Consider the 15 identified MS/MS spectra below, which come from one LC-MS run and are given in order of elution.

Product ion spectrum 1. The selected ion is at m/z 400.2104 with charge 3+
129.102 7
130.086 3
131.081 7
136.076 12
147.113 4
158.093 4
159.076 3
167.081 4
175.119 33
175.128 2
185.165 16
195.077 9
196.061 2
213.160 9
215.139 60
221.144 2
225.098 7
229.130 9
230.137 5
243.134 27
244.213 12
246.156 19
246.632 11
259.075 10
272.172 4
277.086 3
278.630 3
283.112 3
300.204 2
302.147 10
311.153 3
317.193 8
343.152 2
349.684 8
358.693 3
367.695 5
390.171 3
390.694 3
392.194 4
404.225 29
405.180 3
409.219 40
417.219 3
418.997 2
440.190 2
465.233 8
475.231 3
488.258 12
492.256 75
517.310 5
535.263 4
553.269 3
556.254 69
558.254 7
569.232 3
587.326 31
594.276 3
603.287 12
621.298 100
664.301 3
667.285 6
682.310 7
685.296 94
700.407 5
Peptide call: ISHSQELSAAR
Estimated probability: 90%
Assigned peaks:
y1-NH3+: 158.093
y1+: 175.119
y2-NH3+: 229.130
y2+: 246.156
y3+: 317.193
y4+: 404.225
y5+: 517.310
b5-H2O+: 535.263
b5+: 553.269
b6-H2O+: 664.301
b6+: 682.310

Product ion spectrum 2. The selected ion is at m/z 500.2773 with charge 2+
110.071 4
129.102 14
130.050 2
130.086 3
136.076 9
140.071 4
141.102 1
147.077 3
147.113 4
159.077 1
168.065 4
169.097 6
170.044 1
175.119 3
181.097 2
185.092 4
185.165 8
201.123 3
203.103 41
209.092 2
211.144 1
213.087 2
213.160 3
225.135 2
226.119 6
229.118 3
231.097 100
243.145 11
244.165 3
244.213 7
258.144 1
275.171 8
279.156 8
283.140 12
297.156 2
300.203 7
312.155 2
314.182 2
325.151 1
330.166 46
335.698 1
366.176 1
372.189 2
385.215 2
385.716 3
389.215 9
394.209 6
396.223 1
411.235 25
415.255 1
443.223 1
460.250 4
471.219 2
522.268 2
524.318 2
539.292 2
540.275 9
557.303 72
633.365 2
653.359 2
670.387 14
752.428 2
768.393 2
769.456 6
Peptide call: TEVIPANKQ
Estimated probability: 99%
Assigned peaks:
y1-NH3+: 130.050
int PA-CO: 141.102
y1+: 147.077
int PA: 169.097
int VI-CO: 185.165
int EV-CO: 201.123
a2+: 203.103
int IP: 211.144
b2-H2O+: 213.087
int VI: 213.160
int EV: 229.118
b2+: 231.097
int NK: 243.145
y2-NH3+: 258.144
y2+: 275.171
y5++: 279.156
int PAN: 283.140
b3-H2O+: 312.155
int ANK: 314.182
b3+: 330.166
y6++: 335.698
y3-NH3+: 372.189
y3+: 389.215
int IPAN: 396.223
int PANK: 411.235
y4-NH3+: 443.223
y4+: 460.250
y5-NH3+: 540.275
y5+: 557.303
y6-NH3+: 653.359
y6+: 670.387
y7-NH3+: 752.428
y7+: 769.456

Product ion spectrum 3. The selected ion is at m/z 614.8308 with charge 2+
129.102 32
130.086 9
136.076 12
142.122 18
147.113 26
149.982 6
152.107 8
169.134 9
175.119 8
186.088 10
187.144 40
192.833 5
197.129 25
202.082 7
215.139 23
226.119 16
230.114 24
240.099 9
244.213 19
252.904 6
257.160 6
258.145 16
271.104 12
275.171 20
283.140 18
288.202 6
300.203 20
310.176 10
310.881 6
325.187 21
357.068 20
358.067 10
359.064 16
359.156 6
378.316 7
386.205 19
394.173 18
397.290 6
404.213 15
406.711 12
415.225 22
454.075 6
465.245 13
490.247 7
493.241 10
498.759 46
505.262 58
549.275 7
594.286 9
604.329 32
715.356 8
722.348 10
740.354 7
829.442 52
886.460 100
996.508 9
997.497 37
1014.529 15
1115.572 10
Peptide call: LTQGPQVTEQK
Estimated probability: 99%
Assigned peaks:
y1-H2O+: 129.102
y1-NH3+: 130.086
y1+: 147.113
int QG: 186.088
a2+: 187.144
b2-H2O+: 197.129
b2+: 215.139
int PQ: 226.119
int TQ: 230.114
y2-H2O+: 257.160
y2-NH3+: 258.145
y2+: 275.171
int QGP: 283.140
b3-H2O+: 325.187
int TEQ: 359.156
y3-H2O+: 386.205
y3+: 404.213
y7-NH3++: 406.711
y7++: 415.225
y9-H2O++: 498.759
y4+: 505.262
y5+: 604.329
y6-NH3+: 715.356
y7+: 829.442
y8+: 886.460
y9-H2O+: 996.508
y9-NH3+: 997.497
y9+: 1014.529
y10+: 1115.572

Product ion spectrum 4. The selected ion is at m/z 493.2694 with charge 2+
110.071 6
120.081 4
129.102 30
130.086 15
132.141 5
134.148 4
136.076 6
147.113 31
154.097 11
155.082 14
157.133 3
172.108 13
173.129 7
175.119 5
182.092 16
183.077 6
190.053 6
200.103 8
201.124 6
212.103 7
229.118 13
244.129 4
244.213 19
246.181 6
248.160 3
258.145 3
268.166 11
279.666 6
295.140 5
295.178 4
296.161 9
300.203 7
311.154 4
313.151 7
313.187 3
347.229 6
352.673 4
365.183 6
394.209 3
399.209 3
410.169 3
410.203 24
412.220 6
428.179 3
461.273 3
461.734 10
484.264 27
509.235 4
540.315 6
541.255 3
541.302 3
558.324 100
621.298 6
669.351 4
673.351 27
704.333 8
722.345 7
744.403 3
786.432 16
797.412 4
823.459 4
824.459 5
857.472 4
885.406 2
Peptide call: QAIDPNTVK
Estimated probability: 99%
Assigned peaks:
y1-H2O+: 129.102
y1-NH3+: 130.086
y1+: 147.113
a2+: 172.108
int TV-CO: 173.129
b2-H2O+: 182.092
b2-NH3+: 183.077
b2+: 200.103
int TV: 201.124
int PN: 212.103
int ID: 229.118
y2+: 246.181
y5++: 279.666
int PNT-H2O: 295.140
b3-H2O+: 295.178
b3-NH3+: 296.161
int PNT: 313.151
b3+: 313.187
y3+: 347.229
b4-H2O+: 410.203
int PNTV: 412.220
int DPNT: 428.179
y4+: 461.273
precursor-H2O++: 484.264
y5-H2O+: 540.315
y5-NH3+: 541.302
y5+: 558.324
b6-H2O+: 621.298
y6+: 673.351
b7-H2O+: 722.345
y7+: 786.432
y8+: 857.472

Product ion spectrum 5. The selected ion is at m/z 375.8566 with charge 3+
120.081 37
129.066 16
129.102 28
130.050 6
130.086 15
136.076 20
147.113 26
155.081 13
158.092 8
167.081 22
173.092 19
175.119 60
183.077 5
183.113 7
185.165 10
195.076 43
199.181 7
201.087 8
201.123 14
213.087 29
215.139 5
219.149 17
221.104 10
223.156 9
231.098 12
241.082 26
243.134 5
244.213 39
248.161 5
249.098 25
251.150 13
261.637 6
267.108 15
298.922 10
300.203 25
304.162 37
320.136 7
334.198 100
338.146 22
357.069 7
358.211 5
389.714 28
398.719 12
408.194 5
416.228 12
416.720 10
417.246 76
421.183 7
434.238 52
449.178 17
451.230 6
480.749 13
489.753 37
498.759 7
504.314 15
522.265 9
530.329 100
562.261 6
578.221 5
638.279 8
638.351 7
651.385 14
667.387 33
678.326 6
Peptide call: EEAEHLIER
Estimated probability: 99%
Assigned peaks:
y1-NH3+: 158.092
int EA-CO: 173.092
y1+: 175.119
int EA-H2O: 183.077
int EA: 201.087
int IE-CO: 215.139
int HL-CO: 223.156
a2+: 231.098
b2-H2O+: 241.082
int IE: 243.134
int EH-H2O: 249.098
int HL: 251.150
int EH: 267.108
y2+: 304.162
int AEH-H2O: 320.136
y5++: 334.198
int AEH: 338.146
y6-H2O++: 389.714
y6++: 398.719
y3+: 417.246
y7++: 434.238
int AEHL: 451.230
y8-H2O++: 489.753
y8++: 498.759
y4+: 530.329
b5-H2O+: 578.221
y5+: 667.387

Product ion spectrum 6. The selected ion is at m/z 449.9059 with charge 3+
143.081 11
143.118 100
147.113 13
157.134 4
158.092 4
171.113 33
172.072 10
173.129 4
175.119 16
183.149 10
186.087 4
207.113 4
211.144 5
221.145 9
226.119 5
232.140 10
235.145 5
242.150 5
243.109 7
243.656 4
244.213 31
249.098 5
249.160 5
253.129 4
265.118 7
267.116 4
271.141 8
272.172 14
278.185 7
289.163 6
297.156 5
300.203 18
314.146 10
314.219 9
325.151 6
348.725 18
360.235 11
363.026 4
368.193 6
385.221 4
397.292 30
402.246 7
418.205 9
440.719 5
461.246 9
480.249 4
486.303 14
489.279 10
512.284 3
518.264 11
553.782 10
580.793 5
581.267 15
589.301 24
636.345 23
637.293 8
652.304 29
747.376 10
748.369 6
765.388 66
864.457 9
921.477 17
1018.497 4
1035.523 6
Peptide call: AVAANGVEFEGRK
Estimated probability: 99%
Assigned peaks:
int AA: 143.081
a2+: 143.118
y1+: 147.113
int AN-CO: 158.092
b2+: 171.113
int NG: 172.072
int AN: 186.087
b3+: 242.150
int ANG: 243.109
int NGV: 271.141
int AANG: 314.146
y3+: 360.235
y8++: 461.246
y4+: 489.279
y9++: 518.264
y10++: 553.782
y11-NH3++: 580.793
y11++: 589.301
y5+: 636.345
y6-H2O+: 747.376
y6-NH3+: 748.369
y6+: 765.388
y7+: 864.457
y8+: 921.477
y9-NH3+: 1018.497
y9+: 1035.523

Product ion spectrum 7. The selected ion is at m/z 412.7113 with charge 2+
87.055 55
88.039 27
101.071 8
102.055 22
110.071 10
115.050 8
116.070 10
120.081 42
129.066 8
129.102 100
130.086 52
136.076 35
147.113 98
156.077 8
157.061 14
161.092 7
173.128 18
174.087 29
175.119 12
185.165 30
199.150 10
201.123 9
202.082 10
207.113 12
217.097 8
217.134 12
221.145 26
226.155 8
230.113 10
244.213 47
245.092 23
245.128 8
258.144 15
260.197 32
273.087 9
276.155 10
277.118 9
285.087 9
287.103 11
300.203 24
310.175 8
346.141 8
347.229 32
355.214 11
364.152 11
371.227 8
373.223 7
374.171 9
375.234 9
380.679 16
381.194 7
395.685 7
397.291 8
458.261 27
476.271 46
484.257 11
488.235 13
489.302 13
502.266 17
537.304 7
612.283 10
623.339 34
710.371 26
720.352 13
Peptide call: NSFESIK
Estimated probability: 98%
Assigned peaks:
a1+: 87.055
imm. E: 102.055
imm. F: 120.081
y1-H2O+: 129.102
y1-NH3+: 130.086
y1+: 147.113
a2+: 174.087
b2+: 202.082
y2+: 260.197
int SFE-H2O: 346.141
y3+: 347.229
int SFE: 364.152
y4-H2O+: 458.261
y4+: 476.271
y5+: 623.339
y6+: 710.371

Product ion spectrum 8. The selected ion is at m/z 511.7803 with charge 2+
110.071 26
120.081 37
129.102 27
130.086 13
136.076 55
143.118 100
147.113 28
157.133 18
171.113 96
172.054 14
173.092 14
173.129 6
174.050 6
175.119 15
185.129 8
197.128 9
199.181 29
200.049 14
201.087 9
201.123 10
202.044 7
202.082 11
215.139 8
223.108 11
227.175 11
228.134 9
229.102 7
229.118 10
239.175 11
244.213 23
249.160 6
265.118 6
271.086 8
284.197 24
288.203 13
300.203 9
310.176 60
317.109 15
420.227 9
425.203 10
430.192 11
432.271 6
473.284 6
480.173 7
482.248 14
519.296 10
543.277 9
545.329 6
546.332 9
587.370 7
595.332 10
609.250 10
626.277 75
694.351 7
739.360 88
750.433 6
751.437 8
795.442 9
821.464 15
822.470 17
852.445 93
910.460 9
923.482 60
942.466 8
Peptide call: VALLNSDYK
Estimated probability: 99%
Assigned peaks:
y1-H2O+: 129.102
y1-NH3+: 130.086
imm. Y: 136.076
a2+: 143.118
y1+: 147.113
int AL-CO: 157.133
b2+: 171.113
int AL: 185.129
int LL-CO: 199.181
int NS: 202.082
int LL: 227.175
int LN: 228.134
b3+: 284.197
y2+: 310.176
int NSD: 317.109
y3+: 425.203
int LNSD: 430.192
int NSDY: 480.173
y5-NH3+: 609.250
y5+: 626.277
y6+: 739.360
y7+: 852.445
y8+: 923.482

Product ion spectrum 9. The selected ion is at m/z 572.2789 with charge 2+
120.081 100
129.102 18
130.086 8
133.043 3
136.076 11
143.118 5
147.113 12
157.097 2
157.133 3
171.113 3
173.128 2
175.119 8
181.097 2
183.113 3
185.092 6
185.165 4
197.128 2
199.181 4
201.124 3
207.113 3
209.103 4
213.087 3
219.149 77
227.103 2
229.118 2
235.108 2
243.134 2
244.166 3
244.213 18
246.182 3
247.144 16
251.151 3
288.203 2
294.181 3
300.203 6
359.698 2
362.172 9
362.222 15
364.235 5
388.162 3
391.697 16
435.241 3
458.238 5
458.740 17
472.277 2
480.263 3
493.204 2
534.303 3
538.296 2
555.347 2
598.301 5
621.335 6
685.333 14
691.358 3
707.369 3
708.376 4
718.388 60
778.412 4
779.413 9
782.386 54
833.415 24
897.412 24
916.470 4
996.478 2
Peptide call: FVDPSYM[Oxidation]IR
Estimated probability: 99%
Assigned peaks:
imm. F: 120.081
imm. Y: 136.076
int PS-CO: 157.097
y1+: 175.119
int PS: 185.092
int DP: 213.087
a2+: 219.149
b2+: 247.144
y2+: 288.203
y6-CH4SO++: 359.698
b3+: 362.172
y6++: 391.697
y3+: 435.241
y4-CH4SO+: 534.303
y4+: 598.301
y5-CH4SO+: 621.335
y5+: 685.333
y6-CH4SO+: 718.388
y6+: 782.386
y7-CH4SO+: 833.415
y7+: 897.412
y8+: 996.478

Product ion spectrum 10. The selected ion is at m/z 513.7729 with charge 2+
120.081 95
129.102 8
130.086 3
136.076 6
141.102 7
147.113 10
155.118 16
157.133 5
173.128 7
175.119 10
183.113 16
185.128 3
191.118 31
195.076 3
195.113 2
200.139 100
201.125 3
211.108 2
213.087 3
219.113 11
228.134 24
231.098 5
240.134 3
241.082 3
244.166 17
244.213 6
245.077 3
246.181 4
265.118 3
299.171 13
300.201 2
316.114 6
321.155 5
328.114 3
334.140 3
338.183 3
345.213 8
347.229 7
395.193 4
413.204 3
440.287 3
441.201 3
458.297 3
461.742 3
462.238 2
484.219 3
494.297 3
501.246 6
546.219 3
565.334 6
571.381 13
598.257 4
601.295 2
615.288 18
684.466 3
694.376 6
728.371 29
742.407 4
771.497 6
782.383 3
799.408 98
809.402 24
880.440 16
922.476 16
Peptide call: NIALNYYR
Estimated probability: 99%
Assigned peaks:
imm. Y: 136.076
int IA-CO: 157.133
y1+: 175.119
int IA: 185.128
a2+: 200.139
b2-NH3+: 211.108
b2+: 228.134
b3+: 299.171
y2-NH3+: 321.155
y2+: 338.183
int ALNY: 462.238
y3-NH3+: 484.219
y3+: 501.246
y4-NH3+: 598.257
y4+: 615.288
y5+: 728.371
y6-NH3+: 782.383
y6+: 799.408
Apparently also in the isolation window: FADEAFTVK [z=2] - y1+ 147.113, b2+ 219.113, y2+ 246.181, b3+ 334.140, y3+ 347.229, y4+ 494.297, y5+ 565.334, y6+ 694.376, y7+ 809.402, y8+ 880.440

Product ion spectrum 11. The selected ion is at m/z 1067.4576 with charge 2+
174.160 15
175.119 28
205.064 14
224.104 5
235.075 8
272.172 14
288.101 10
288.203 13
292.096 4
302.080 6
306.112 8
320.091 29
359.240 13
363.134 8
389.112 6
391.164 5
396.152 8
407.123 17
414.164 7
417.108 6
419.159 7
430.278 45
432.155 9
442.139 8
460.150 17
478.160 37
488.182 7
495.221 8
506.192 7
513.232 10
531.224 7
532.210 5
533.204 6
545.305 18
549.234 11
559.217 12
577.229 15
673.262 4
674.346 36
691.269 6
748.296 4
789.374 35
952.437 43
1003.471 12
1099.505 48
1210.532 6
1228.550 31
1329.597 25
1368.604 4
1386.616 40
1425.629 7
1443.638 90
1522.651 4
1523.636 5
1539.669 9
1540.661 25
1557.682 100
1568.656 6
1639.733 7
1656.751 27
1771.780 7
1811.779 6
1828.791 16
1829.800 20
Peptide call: ASM[Oxidation]GDVNGGTEFYDEDAALR
Estimated probability: 99%
Assigned peaks:
y1+: 175.119
int M[Oxidation]G: 205.064
int SM[Oxidation]: 235.075
b3-H2O+: 288.101
y2+: 288.203
int SM[Oxidation]G: 292.096
b3+: 306.112
int M[Oxidation]GD: 320.091
y3+: 359.240
b4+: 363.134
int SM[Oxidation]GD: 407.123
b5-CH4SO+: 414.164
int M[Oxidation]GDV: 419.159
y4+: 430.278
b5-H2O+: 460.150
b5+: 478.160
b6-CH4SO+: 513.232
y5+: 545.305
a6+: 549.234
b6-H2O+: 559.217
b6+: 577.229
b7-H2O+: 673.262
y6+: 674.346
b7+: 691.269
b8+: 748.296
y7+: 789.374
y8+: 952.437
y9+: 1099.505
y10-H2O+: 1210.532
y10+: 1228.550
y11+: 1329.597
y12-H2O+: 1368.604
y12+: 1386.616
y13-H2O+: 1425.629
y13+: 1443.638
y14-H2O+: 1539.669
y14-NH3+: 1540.661
y14+: 1557.682
y15-NH3+: 1639.733
y15+: 1656.751
y16+: 1771.780
y17-NH3+: 1811.779
y17+: 1828.791
y17+ isotope: 1829.800

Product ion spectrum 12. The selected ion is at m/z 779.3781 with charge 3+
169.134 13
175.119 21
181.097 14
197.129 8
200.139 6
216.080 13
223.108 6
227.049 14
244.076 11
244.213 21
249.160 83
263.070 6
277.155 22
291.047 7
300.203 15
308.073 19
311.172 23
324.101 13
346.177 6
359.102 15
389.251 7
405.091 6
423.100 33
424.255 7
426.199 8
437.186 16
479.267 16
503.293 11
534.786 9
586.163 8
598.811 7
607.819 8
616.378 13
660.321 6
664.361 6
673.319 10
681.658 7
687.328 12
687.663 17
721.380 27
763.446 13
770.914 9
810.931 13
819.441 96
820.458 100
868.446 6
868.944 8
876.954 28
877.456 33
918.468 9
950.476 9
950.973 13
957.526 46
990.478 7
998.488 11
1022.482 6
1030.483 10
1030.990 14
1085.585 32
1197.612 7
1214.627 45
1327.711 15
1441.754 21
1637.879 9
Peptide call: LYC[Carbamidomethyl]M[Oxidation]DPVNIEQHGFLNTLR
Estimated probability: 99%
Assigned peaks:
int PV-CO: 169.134
y1+: 175.119
int PV: 197.129
a2+: 249.160
int M[Oxidation]D: 263.070
b2+: 277.155
int C[Carbamidomethyl]M[Oxidation]: 308.073
int PVN: 311.172
int YC[Carbamidomethyl]: 324.101
y3+: 389.251
int C[Carbamidomethyl]M[Oxidation]D: 423.100
int PVNI: 424.255
int DPVN: 426.199
b3+: 437.186
y8++: 479.267
y4+: 503.293
y9-NH3++: 534.786
int YC[Carbamidomethyl]M[Oxidation]D: 586.163
y10-H2O++: 598.811
y10++: 607.819
y5+: 616.378
y11++: 664.361
y17+++: 687.328
y17+++ isotope: 687.663
y12++: 721.380
y6+: 763.446
y13++: 770.914
y14-NH3++: 810.931
y14++: 819.441
y15-NH3++: 868.446
y15-NH3++ isotope: 868.944
y15++: 876.954
y15++ isotope: 877.456
y16-CH4SO++: 918.468
y16++: 950.476
y16++ isotope: 950.973
y8+: 957.526
y17-CH4SO++: 998.488
y17++: 1030.483
y17++ isotope: 1030.990
y9+: 1085.585
y10+: 1214.627
y11+: 1327.711
y12+: 1441.754
y14+: 1637.879

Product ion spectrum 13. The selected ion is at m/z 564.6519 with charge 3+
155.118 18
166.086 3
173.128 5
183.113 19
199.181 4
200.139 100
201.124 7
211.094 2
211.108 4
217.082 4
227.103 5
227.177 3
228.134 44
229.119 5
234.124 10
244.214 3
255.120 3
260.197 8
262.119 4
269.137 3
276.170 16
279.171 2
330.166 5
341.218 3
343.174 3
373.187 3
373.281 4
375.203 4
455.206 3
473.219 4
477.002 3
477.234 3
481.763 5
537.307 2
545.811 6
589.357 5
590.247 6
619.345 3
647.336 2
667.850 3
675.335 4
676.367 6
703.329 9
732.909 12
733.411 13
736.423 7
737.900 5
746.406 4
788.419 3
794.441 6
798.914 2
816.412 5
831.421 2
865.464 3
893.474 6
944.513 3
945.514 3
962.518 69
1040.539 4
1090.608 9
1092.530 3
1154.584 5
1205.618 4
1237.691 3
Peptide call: NILNFKPEFSELLK
Estimated probability: 99%
Assigned peaks:
int IL-CO: 199.181
a2+: 200.139
b2-NH3+: 211.108
int SE: 217.082
int PE: 227.103
int IL: 227.177
b2+: 228.134
int NF-CO: 234.124
y2+: 260.197
int NF: 262.119
int FK: 276.170
int SEL: 330.166
b3+: 341.218
y3+: 373.281
int LNF: 375.203
int FSEL: 477.234
y8++: 481.763
y9++: 545.811
y5+: 589.357
int PEFSE: 590.247
y10++: 619.345
y11-NH3++: 667.850
y11++: 676.367
int PEFSEL: 703.329
y12++: 732.909
y12++ isotope: 733.411
y6+: 736.423
y7+: 865.464
y8-H2O+: 944.513
y8-H2O+ isotope: 945.514
y8+: 962.518
y9+: 1090.608
y10+: 1237.691

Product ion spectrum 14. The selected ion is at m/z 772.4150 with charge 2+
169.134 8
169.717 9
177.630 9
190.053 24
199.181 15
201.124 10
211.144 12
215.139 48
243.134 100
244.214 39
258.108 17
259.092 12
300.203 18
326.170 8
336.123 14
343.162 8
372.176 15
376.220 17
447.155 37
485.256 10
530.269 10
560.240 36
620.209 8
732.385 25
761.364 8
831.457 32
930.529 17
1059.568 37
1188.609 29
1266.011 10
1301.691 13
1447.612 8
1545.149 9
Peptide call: LEIEEVVNELTQK
Estimated probability: 99%
Assigned peaks:
a2+: 215.139
b2+: 243.134
int EE: 259.092
int VNE: 343.162
int EIE: 372.176
y3+: 376.220
b4+: 485.256
y6+: 732.385
y7+: 831.457
y8+: 930.529
y9+: 1059.568
y10+: 1188.609
y11+: 1301.691

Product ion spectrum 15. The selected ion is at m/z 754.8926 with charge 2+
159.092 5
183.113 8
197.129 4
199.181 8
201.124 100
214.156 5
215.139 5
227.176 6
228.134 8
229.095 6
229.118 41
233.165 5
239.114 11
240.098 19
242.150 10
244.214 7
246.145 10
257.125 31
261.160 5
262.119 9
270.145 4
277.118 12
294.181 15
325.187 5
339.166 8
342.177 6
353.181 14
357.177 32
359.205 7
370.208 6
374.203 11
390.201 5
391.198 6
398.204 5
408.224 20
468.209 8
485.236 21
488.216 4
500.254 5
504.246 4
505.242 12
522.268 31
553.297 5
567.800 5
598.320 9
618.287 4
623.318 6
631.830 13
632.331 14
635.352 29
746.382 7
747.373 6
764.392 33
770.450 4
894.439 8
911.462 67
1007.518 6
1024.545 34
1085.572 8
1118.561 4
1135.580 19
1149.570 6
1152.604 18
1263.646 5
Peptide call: DLQQLFELNNFK
Estimated probability: 99%
Assigned peaks:
a2+: 201.124
int LQ-CO: 214.156
int LN: 228.134
int NN: 229.095
b2+: 229.118
int LF-CO: 233.165
int LQ: 242.150
int QQ: 257.125
int LF: 261.160
int NF: 262.119
int FE: 277.118
y2+: 294.181
b3-H2O+: 339.166
int LNN: 342.177
b3+: 357.177
int LQQ: 370.208
int LFE: 390.201
y3-NH3+: 391.198
y3+: 408.224
b4-NH3+: 468.209
b4+: 485.236
int FELN: 504.246
y4-NH3+: 505.242
y4+: 522.268
y9-H2O++: 567.800
b5+: 598.320
y10-H2O++: 631.830
y10-H2O++ isotope: 632.331
y5+: 635.352
precursor-NH3++: 746.382
y6-NH3+: 747.373
y6+: 764.392
y7-NH3+: 894.439
y7+: 911.462
y8-NH3+: 1007.518
y8+: 1024.545
y9-NH3+: 1135.580
y9+: 1152.604
y10-NH3+: 1263.646

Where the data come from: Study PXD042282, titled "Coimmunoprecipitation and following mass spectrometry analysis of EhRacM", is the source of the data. Sample source (organism): Entamoeba histolytica HM-1:IMSS. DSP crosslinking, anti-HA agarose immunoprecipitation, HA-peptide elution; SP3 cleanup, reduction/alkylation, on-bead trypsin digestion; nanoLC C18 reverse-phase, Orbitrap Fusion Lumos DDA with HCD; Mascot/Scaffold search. Experimental condition: strain: HM-1:IMSS; material: trophozoites; genotype: HA-EhRacM overexpression; treatment: DSP crosslinking; medium: BIS medium; extract: anti-HA co-immunoprecipitation eluate. The digesting enzyme was trypsin. Which instrument? Orbitrap Fusion Lumos.